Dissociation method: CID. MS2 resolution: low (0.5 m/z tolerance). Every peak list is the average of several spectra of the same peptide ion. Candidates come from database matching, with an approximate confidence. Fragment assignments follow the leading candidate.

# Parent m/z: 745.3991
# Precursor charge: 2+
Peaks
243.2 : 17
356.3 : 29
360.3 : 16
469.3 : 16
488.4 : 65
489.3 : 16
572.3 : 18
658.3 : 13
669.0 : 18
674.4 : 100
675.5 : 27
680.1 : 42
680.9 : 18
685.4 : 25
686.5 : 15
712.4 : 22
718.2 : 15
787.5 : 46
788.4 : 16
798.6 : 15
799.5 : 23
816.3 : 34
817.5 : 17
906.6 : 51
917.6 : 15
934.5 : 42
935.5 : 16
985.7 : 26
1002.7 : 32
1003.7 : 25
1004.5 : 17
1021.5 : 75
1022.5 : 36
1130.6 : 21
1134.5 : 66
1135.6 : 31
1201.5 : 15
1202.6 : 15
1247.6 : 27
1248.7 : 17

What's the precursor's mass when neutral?
First m/z − 1.00728, then × 2: 1488.784 Da.

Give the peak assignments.
y3 (360.3), y4 (488.4), y5 (674.4), y6 (787.5), y7 (934.5), y8 (1021.5), y9 (1134.5), y10 (1247.6), b2 (243.2), b3 (356.3), b4 (469.3), b7 (816.3), b8 (1002.7), b9 (1130.6), b10 (1201.5), b6-H2O (685.4), b7-H2O (798.6), b7-NH3 (799.5), y4+i (489.3), y5+i (675.5), y6+i (788.4), y7+i (935.5), b8+i (1003.7), y8+i (1022.5), y9+i (1135.6), y10+i (1248.7)

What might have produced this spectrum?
{"NQILSFLWQANR": "99%"}

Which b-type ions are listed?
b2, b3, b4, b7, b8, b9 and b10.